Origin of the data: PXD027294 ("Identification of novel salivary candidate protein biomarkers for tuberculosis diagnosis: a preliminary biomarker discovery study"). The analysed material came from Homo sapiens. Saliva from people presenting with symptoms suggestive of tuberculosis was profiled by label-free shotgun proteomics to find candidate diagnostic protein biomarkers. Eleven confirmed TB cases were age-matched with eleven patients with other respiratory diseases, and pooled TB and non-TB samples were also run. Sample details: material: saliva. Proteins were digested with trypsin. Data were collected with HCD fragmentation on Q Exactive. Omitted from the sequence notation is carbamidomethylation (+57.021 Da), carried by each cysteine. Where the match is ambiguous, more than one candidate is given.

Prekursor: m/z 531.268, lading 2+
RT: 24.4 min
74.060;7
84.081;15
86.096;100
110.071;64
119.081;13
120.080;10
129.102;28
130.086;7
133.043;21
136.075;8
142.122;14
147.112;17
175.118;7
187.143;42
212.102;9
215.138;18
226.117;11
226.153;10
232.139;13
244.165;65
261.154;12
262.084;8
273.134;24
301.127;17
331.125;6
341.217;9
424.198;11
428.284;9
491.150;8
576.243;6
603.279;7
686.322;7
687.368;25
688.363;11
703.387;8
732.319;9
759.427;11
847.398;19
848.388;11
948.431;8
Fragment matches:
immonium L/I	86.096
y2+	244.165
a2+	187.143
y1-H2O+	129.102
y7+	687.368
immonium C(cam)	133.043
y8+	847.398
b2+	215.138
y1+	147.112
immonium K-NH3	84.081
y8++	424.198
y2-H2O+	226.153
y4+	428.284
y9+	948.431
internal TC	262.084
immonium T	74.060
y1-NH3+	130.086
internal SGDA	331.125
Best match: ITCSGDALPK - confident, 99%
Modified residues: only the fixed ones
Elemental formula: C44H76N12O16S
Monoisotopic mass: 1060.5223 Da
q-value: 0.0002
Observed mass: 1060.521 Da